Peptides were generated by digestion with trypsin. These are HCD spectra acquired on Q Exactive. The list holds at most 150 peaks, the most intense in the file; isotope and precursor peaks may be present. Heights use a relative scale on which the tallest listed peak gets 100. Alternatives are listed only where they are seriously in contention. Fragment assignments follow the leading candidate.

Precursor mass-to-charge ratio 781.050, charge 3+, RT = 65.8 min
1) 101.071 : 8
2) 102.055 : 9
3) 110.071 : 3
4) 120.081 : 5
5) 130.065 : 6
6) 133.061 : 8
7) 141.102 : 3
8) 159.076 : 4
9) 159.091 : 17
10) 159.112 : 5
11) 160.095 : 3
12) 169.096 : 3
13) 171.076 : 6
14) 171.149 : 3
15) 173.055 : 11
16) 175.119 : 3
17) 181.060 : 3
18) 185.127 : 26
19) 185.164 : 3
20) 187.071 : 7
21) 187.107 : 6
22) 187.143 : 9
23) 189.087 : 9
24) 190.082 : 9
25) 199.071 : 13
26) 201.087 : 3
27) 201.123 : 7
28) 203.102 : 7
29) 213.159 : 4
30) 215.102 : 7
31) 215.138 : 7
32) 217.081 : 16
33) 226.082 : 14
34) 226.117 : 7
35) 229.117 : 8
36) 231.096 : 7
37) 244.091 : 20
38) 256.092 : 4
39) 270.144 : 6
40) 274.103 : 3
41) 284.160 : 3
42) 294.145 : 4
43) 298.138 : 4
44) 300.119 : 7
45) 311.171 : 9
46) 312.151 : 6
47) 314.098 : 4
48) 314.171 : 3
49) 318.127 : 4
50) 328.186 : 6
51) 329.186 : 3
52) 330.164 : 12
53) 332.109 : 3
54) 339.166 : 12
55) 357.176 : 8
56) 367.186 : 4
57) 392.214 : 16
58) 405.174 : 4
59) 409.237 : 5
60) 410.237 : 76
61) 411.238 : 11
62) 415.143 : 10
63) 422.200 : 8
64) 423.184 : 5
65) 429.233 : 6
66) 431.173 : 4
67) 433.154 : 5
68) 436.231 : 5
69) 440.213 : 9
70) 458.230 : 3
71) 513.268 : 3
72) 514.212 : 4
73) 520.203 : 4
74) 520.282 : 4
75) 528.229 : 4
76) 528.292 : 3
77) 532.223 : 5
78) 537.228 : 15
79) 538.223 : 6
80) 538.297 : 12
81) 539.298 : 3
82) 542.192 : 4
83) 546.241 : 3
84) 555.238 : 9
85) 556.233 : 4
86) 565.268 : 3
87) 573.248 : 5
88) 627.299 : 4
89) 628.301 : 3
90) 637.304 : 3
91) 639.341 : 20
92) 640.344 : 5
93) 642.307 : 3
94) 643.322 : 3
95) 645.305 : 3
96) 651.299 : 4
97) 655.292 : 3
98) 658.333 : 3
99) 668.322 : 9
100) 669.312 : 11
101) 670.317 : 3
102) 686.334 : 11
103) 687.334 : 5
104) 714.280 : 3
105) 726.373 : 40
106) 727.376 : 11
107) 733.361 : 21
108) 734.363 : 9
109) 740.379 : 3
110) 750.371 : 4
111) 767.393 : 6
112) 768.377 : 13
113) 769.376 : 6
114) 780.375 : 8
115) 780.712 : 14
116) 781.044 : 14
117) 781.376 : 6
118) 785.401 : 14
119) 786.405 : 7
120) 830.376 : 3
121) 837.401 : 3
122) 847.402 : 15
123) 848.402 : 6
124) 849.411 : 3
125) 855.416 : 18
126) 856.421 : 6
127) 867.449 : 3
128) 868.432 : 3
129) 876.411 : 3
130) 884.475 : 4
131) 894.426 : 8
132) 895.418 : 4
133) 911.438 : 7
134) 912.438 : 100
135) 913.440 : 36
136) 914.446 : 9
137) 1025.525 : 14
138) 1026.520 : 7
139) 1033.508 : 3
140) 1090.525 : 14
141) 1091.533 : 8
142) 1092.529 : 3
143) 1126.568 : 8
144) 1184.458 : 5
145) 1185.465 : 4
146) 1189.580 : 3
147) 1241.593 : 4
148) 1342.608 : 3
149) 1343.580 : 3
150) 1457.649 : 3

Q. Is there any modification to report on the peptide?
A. Yes, it bears a heavy SILAC label on R21.

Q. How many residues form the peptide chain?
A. Residue count: 21.

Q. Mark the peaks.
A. 185.127: y1 | 410.237: y3 | 538.297: y4 | 639.341: y5 | 726.373: y6 | 855.416: y7 | 912.438: y8 | 1025.525: y9 | 513.268: y9 2+ | 1126.568: y10 | 1241.593: y11 | 244.091: b2 | 357.176: b3 | 573.248: b5 | 686.334: b6 | 785.401: b7 | 884.475: b8 | 520.282: y4-H2O | 311.171: y5-H2O 2+ | 837.401: y7-H2O | 894.426: y8-H2O | 895.418: y8-NH3 | 226.082: b2-H2O | 339.166: b3-H2O | 440.213: b4-H2O | 555.238: b5-H2O | 668.322: b6-H2O | 669.312: b6-NH3 | 767.393: b7-H2O | 768.377: b7-NH3 | 867.449: b8-NH3 | 102.055: a1 | 781.044: prec 3+ | 159.076: int(GE-CO) | 171.076: int(ST-H2O) | 185.164: int(LV-CO) | 187.071: int(GE) | 187.107: int(VD-CO) | 187.143: int(LT-CO) | 189.087: int(ST) | 199.071: int(TD-H2O) | 201.123: int(DL-CO) | 213.159: int(LV) | 215.102: int(VD) | 215.138: int(LT) | 217.081: int(TD) | 226.117: int(QP) | 229.117: int(DL) | 256.092: int(GES-H2O) | 274.103: int(GES) | 300.119: int(TDT-H2O) | 314.098: int(DTD-H2O) | 314.171: int(VVD) | 318.127: int(TDT) | 328.186: int(DLV) | 330.164: int(LTD) | 332.109: int(DTD) | 429.233: int(TDLV) | 431.173: int(VDTD) | 433.154: int(DTDT) | 101.071: imm. Q | 329.186: int(DLV) isotope | 411.238: y3 isotope | 539.298: y4 isotope | 640.344: y5 isotope | 670.317: b6-NH3 isotope | 687.334: b6 isotope | 727.376: y6 isotope | 769.376: b7-NH3 isotope | 781.376: prec 3+ isotope | 786.405: b7 isotope | 856.421: y7 isotope | 913.440: y8 isotope | 914.446: y8 2nd isotope | 1026.520: y9 isotope

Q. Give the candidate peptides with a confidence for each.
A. ENLTDLVVDTDTLGESTQPQR[+10.0083]
P(correct): 99%
Other candidates: n/a

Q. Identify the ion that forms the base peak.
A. The m/z 912.438 peak is y8, meaning the last 8 residues (GESTQPQR), charge 1+.